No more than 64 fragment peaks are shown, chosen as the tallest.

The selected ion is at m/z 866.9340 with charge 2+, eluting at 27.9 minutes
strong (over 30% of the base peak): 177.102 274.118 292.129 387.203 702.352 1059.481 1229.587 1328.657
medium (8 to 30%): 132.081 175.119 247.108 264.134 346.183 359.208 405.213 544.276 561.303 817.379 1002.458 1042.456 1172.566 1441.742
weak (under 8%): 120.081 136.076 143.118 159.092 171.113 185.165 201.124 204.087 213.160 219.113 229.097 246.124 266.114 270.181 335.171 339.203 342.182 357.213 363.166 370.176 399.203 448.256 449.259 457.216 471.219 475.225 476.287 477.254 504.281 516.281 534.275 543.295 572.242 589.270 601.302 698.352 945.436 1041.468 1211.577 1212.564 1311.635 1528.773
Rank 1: [+57.0215]-FSLVGIGGQDLNEGNR
Reliability: probable, 85%
Calculated monoisotopic mass: 1731.8540 Da | Precursor error: -0.3 ppm | Source protein: Plastin-2 (LCP1, P13796) | Organism: Homo sapiens | Observed mass: 1731.853 Da
Fragment matches: 120.08: imm(F), 143.12: internal-GI-CO, 171.11: internal-GI, 175.12: y1, 177.10: a1, 185.17: internal-LV-CO, 201.12: internal-SL, 213.16: internal-LV, 264.13: a2, 270.18: internal-LVG, 274.12: b2-H2O, 292.13: b2, 346.18: y3, 357.21: internal-SLVG, 387.20: b3-H2O, 405.21: b3, 457.22: y4-H2O, 471.22: internal-QDLN, 475.23: y4, 476.29: a4, 504.28: b4, 543.30: b5-H2O, 561.30: b5, 572.24: y5-NH3, 589.27: y5, 702.35: y6, 817.38: y7, 945.44: y8, 1002.46: y9, 1041.47: y10-H2O, 1042.46: y10-NH3, 1059.48: y10, 1172.57: y11, 1211.58: y12-H2O, 1212.56: y12-NH3, 1229.59: y12, 1311.64: y13-NH3, 1328.66: y13, 1441.74: y14, 1528.77: y15

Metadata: organism=Homo sapiens. Conditions of this sample: material: sputum. The sample was digested using trypsin. Instrument used: Q Exactive HF.